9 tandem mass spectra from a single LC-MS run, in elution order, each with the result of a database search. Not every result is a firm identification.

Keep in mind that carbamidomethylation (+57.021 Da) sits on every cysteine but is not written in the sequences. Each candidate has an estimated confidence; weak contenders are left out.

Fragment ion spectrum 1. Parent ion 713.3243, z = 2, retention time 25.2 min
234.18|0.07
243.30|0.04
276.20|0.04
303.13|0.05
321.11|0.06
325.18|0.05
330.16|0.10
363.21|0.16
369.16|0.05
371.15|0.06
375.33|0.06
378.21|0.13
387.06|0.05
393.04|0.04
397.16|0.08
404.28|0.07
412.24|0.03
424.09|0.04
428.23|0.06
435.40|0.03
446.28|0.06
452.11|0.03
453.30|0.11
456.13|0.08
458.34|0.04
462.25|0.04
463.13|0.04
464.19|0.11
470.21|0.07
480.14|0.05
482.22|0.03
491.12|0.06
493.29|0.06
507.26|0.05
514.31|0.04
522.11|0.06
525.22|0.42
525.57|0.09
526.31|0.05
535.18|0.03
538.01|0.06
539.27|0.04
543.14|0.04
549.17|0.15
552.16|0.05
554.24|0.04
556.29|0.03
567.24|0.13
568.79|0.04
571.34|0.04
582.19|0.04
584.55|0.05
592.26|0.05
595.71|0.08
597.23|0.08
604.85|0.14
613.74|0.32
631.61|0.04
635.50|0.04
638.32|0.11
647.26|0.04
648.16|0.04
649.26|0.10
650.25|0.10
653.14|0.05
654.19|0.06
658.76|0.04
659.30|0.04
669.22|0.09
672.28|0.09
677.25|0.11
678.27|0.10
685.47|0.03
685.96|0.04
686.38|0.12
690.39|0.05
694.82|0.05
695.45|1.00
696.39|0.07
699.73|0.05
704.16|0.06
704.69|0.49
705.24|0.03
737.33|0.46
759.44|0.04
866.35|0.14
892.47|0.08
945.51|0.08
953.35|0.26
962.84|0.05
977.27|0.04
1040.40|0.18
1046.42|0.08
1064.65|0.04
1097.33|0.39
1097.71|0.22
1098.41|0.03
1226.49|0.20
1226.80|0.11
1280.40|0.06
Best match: no peptide assigned

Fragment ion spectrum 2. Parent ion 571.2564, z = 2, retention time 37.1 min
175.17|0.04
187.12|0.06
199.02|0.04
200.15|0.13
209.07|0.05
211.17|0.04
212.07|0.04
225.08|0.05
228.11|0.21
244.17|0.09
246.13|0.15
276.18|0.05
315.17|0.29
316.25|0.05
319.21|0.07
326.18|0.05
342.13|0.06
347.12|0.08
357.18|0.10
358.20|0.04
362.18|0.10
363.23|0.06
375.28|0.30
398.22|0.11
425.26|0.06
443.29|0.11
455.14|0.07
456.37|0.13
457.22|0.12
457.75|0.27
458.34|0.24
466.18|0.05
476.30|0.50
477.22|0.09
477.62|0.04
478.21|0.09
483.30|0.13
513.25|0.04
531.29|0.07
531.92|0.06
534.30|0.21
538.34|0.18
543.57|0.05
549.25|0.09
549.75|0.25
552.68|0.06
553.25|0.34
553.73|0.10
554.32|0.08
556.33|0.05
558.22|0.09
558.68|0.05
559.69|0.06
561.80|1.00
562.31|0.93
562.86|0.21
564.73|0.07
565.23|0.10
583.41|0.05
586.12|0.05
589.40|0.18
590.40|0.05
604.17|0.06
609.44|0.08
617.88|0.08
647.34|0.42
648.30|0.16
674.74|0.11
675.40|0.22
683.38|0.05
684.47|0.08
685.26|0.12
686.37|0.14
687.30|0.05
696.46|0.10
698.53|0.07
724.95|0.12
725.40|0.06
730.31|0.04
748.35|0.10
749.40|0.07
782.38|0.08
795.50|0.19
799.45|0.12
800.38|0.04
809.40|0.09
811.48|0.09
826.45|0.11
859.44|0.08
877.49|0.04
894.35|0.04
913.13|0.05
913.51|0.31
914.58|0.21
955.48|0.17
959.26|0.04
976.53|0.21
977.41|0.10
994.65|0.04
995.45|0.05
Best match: no peptide assigned

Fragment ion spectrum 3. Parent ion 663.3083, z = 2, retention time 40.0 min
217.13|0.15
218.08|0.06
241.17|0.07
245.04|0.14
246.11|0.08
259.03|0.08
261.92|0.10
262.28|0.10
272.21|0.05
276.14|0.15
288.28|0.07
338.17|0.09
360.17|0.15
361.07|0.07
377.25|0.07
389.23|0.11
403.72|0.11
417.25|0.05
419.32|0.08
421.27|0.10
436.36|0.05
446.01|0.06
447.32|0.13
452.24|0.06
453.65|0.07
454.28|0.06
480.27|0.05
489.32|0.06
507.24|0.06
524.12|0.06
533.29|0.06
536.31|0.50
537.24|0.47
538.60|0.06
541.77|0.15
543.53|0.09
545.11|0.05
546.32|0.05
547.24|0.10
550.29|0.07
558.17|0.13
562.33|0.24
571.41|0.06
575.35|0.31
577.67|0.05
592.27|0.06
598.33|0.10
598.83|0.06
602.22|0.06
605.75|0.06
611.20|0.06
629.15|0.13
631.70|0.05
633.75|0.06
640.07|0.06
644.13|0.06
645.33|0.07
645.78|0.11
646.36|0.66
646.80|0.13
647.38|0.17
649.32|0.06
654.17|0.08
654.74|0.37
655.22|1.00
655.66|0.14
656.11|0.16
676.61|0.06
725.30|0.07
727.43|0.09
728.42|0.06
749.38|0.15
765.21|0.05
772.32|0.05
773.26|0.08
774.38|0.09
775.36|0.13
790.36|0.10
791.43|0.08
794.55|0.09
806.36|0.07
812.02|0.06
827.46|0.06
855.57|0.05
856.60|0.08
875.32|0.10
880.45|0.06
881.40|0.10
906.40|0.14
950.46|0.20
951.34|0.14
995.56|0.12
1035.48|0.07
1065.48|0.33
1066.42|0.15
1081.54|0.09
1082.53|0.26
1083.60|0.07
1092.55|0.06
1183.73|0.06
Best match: not identified

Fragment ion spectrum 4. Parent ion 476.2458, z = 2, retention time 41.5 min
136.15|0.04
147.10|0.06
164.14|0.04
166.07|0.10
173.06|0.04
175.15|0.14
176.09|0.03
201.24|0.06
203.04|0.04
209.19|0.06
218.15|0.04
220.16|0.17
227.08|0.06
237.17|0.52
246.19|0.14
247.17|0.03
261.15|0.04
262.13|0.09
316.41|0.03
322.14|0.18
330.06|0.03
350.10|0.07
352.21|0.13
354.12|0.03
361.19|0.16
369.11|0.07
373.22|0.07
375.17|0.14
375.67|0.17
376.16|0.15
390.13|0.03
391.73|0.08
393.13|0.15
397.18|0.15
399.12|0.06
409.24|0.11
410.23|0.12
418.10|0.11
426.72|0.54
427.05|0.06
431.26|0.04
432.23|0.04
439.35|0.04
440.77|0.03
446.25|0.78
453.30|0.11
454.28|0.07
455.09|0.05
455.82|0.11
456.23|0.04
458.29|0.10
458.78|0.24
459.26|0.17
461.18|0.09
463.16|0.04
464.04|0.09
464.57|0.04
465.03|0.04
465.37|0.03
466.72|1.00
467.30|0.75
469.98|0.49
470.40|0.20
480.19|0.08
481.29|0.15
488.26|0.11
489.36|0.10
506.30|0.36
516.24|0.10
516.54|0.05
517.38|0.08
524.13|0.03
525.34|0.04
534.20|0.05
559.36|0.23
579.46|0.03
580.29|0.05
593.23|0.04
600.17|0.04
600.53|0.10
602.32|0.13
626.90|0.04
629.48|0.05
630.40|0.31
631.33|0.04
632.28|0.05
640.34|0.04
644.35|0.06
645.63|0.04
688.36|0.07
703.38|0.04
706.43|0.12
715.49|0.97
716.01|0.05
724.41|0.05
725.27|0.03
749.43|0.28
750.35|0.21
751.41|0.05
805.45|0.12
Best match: TGYALPSSR
Certainty: 90%
Modified residues: none
Bonds covered: 5 of 8
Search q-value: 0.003
Ion assignments: 136.15 imm(Y), 175.15 y1, 262.13 y2, 322.14 b3, 375.17 b4-H2O, 393.13 b4, 446.25 y4, 467.30 precursor-H2O^2, 488.26 b5-H2O, 506.30 b5, 559.36 y5, 630.40 y6, 631.33 y6 isotope, 749.43 a8

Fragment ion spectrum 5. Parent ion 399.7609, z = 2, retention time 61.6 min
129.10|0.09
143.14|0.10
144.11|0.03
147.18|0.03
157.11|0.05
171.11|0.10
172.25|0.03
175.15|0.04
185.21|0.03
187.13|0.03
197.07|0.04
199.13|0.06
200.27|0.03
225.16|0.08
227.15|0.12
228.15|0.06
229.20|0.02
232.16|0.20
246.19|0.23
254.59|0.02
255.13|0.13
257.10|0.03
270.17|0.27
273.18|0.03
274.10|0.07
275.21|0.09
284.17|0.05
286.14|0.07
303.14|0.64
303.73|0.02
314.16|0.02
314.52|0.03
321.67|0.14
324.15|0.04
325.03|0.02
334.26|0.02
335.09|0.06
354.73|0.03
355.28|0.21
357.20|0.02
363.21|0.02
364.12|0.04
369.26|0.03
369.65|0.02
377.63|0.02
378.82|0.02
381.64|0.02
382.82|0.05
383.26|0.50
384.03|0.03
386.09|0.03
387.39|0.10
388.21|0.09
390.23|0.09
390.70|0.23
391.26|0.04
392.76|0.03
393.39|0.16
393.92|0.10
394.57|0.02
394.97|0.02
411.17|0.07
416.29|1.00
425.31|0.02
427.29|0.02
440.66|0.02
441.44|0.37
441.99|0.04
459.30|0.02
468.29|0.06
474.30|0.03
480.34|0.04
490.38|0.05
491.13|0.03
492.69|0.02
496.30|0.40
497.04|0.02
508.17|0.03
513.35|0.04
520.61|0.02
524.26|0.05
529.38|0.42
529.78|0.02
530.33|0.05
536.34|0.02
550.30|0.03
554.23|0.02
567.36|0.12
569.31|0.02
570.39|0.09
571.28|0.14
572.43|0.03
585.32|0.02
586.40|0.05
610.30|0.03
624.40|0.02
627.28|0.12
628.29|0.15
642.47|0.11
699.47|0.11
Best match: VGLLIAGR
Certainty: 98%
Modified residues: none
Bonds covered: 7 of 7
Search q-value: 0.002
Ion assignments: 129.10 a2, 175.15 y1, 232.16 y2, 270.17 b3, 286.14 y3-NH3, 303.14 y3, 321.67 y6^2, 355.28 a4, 383.26 b4, 390.70 precursor-H2O^2, 416.29 y4, 496.30 b5, 529.38 y5, 567.36 b6, 642.47 y6, 699.47 y7

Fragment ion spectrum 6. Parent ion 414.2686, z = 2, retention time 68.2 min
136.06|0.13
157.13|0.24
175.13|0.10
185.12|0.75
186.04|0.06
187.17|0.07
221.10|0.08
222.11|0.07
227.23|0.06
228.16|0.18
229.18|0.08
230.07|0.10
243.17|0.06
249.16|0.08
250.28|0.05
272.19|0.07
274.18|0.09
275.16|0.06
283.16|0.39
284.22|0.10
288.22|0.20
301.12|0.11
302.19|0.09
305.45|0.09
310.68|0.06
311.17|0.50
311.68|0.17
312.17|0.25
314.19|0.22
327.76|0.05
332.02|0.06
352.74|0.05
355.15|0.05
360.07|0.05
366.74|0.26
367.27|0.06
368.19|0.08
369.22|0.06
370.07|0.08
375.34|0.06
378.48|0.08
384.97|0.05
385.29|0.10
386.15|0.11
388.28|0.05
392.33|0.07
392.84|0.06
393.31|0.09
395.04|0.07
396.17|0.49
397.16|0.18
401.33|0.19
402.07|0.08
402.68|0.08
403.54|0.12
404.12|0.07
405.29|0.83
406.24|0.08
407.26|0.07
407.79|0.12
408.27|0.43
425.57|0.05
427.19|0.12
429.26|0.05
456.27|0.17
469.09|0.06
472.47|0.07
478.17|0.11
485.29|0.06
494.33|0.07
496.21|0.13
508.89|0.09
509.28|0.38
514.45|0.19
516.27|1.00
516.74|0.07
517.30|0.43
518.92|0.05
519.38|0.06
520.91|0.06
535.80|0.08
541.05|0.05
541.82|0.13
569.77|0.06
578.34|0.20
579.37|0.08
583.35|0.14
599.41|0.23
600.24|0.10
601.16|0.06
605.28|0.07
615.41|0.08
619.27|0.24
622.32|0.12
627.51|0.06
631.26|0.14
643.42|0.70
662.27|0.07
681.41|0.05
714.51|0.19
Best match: LAELLLR
Certainty: 70%
Competing matches: IAEILLR 10%; IAELLLR 10%
I/L variants: identical fragment masses.
Ion assignments for the first candidate: 157.13 a2 or y1-H2O, 175.13 y1, 185.12 b2, 288.22 y2, 314.19 b3, 401.33 y3, 405.29 precursor-H2O^2, 427.19 b4, 514.45 y4, 643.42 y5, 714.51 y6

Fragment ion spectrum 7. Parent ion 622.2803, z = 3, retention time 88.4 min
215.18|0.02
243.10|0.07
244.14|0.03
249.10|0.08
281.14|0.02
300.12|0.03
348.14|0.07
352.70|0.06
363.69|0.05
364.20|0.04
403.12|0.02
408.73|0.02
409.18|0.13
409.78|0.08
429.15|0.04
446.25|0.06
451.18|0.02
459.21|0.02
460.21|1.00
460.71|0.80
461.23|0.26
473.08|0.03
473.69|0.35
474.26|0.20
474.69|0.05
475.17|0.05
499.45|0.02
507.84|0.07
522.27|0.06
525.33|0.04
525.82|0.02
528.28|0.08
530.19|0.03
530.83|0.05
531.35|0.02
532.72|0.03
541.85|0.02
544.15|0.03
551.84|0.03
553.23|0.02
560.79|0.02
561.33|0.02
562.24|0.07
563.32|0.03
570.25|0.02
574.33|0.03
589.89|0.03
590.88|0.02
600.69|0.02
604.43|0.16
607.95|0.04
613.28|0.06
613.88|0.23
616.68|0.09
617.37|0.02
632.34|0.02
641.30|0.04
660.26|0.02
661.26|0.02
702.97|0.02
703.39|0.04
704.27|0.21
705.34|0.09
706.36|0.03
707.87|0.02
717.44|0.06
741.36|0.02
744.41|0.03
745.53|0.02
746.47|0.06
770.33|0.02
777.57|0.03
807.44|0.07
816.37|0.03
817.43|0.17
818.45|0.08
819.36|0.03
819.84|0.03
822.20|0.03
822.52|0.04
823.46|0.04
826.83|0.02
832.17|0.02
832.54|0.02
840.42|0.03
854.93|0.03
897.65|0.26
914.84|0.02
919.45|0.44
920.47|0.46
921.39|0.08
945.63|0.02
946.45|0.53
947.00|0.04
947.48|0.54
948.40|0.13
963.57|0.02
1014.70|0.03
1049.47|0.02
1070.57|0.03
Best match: no peptide assigned

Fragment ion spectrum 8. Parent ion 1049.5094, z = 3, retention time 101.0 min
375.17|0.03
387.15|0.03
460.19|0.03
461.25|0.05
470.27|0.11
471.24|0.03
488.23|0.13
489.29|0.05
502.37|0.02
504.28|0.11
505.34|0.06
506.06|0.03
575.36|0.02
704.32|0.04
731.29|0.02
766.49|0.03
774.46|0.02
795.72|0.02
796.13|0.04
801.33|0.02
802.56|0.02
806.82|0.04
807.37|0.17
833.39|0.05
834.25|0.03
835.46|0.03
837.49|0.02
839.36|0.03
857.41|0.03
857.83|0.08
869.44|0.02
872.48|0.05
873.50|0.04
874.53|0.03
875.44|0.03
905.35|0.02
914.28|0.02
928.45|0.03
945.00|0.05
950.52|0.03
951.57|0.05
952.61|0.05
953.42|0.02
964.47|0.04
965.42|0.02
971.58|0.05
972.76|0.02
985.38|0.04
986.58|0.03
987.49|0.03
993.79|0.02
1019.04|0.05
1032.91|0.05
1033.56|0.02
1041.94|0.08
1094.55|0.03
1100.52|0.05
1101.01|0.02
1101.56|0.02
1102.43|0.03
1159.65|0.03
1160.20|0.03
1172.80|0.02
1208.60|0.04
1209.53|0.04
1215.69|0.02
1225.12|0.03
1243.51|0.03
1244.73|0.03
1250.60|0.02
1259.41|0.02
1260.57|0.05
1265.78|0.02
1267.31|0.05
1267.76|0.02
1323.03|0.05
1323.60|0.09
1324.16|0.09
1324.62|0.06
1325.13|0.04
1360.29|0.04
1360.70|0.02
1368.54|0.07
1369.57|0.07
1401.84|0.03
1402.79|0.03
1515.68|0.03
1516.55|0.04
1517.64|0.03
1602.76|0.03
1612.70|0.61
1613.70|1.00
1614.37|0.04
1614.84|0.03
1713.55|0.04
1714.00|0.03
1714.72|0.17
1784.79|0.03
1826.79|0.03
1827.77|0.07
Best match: AEAWRDAYSQLPGWLPSDACRMSILPR
Certainty: 55%
Competing matches: another sequence or form 45%
Ion assignments: 807.37 b14-H2O^2, 872.48 y7, 928.45 y16^2, 1267.31 y22^2, 1402.79 y12, 1515.68 y13, 1613.70 b14-H2O

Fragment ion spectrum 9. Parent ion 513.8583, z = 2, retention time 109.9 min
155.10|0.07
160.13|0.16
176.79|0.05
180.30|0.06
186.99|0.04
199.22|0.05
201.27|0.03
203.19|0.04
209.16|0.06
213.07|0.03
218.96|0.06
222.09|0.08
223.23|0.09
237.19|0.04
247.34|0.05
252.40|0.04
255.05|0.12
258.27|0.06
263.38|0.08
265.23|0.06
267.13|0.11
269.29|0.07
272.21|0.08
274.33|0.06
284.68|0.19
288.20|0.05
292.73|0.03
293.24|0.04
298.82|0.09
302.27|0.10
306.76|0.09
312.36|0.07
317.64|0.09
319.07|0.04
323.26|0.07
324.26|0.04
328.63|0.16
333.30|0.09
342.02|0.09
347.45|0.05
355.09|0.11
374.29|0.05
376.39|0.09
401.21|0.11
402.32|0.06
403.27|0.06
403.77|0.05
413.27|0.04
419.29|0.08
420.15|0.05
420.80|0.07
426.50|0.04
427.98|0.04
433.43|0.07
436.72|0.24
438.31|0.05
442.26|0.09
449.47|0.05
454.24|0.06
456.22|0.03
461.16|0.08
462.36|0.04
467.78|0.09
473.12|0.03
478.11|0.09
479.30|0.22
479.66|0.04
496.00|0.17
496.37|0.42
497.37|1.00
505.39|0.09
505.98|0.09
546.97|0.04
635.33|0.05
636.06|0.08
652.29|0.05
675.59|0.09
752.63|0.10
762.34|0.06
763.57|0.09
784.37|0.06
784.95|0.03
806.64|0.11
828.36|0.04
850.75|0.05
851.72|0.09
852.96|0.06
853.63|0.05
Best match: unidentified

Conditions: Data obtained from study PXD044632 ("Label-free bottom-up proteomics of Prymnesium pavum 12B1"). Source species: Prymnesium parvum. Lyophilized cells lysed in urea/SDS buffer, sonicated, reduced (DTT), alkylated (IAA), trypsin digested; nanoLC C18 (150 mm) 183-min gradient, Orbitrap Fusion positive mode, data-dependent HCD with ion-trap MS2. Sample details: strain: 12B1; material: lyophilized cell pellet; extract: tryptic peptides (urea/SDS lysate). The peptides result from digestion with trypsin. Acquisition: CID on Orbitrap Fusion. The fragment scans are low resolution (about ±0.5 m/z).